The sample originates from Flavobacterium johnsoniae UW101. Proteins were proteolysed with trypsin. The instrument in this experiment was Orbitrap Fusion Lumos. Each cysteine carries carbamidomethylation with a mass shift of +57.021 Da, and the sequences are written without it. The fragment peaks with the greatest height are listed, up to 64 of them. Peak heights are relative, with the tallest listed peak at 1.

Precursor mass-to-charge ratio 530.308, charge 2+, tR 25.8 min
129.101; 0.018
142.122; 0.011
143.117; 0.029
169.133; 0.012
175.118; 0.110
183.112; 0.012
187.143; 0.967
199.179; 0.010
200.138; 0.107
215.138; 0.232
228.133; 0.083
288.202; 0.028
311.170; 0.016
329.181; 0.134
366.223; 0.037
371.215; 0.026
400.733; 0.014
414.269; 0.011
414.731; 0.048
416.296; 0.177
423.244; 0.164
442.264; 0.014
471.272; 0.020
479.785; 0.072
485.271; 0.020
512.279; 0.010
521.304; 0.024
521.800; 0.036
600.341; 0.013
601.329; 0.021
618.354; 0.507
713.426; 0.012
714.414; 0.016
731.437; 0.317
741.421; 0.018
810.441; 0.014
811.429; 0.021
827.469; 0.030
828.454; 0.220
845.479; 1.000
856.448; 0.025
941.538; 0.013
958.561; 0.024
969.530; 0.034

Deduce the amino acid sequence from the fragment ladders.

The uncharged mass of the precursor at m/z 530.308 (2+) is 1058.601 Da.

y ladder (C-terminus first), start = water + proton (19.018):
y1 175.118: +156.100 = R
y2 288.202: +113.084 = L/I
y3 416.296: +128.094 = K
y5 618.354: +202.058 = a gap consistent with A + M, or D + S
y6 731.437: +113.083 = L/I
y7 845.479: +114.042 = N
y8 958.561: +113.082 = L/I
Spacing between the final y ion and MH+: 101.05 = T

Starting from a proton (1.007), the b series reads from the N-terminus:
b2 215.138: +214.131 = a gap consistent with L/I + T
b3 329.181: +114.043 = N
b4 442.264: +113.083 = L/I

These steps get as far as TLNL[202.058 Da]KLR, leaving the gaps open. Any L could be I.

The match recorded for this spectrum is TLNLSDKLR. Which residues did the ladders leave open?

- SD: calculated 202.059, observed 202.058
Whole peptide: calculated 1058.608 Da, measured 1058.601.

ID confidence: high, 99%
Peak identities: {"y1": 175.118, "y2": 288.202, "y3": 416.296, "y5": 618.354, "y6": 731.437, "y6^2+": 366.223, "y7": 845.479, "y7^2+": 423.244, "y8": 958.561, "y8^2+": 479.785, "b2": 215.138, "b3": 329.181, "b4": 442.264, "y5-H2O": 600.341, "y5-NH3": 601.329, "y6-H2O": 713.426, "y6-NH3": 714.414, "y7-H2O": 827.469, "y7-NH3": 828.454, "y7-NH3^2+": 414.731, "y8-NH3": 941.538, "y8-NH3^2+": 471.272, "b3-H2O": 311.170, "a2": 187.143, "a4": 414.269, "p-H2O^2+": 521.304, "p-NH3^2+": 521.800, "int LN-CO": 200.138, "int LN": 228.133}